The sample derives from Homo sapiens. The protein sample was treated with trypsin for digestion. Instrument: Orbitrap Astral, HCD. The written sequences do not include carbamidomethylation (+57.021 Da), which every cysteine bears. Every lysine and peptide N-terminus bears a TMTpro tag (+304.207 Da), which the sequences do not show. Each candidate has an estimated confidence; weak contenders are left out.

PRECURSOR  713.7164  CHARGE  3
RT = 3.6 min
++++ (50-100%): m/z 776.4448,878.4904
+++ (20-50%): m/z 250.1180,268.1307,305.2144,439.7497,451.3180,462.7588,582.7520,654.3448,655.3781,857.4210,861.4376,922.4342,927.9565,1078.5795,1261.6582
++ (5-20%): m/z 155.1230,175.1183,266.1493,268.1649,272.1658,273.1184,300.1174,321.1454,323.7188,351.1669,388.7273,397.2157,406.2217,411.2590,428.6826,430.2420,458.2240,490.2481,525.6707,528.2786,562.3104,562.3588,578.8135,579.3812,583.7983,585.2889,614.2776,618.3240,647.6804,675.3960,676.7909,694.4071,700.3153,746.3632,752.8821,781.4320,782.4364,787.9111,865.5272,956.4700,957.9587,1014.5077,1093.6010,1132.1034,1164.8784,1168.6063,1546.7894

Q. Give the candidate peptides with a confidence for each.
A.
#1 QELTPSTAEPSDQK - firm

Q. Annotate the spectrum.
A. y1 (451.3180), y2 (579.3812), y3 (694.4071), y4 (781.4320), y5 (878.4904), y5 2+ (439.7497), y7 (1078.5795), b2 (562.3104), b3 (675.3960), b4 (776.4448), b9 (1261.6582), y2-NH3 (562.3588), internal PSD (300.1174), tag ion (305.2144)

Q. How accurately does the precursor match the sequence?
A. Compared with the calculated m/z (713.7190), the error amounts to -3.7 ppm.

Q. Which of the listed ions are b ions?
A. b2, b3, b4 and b9.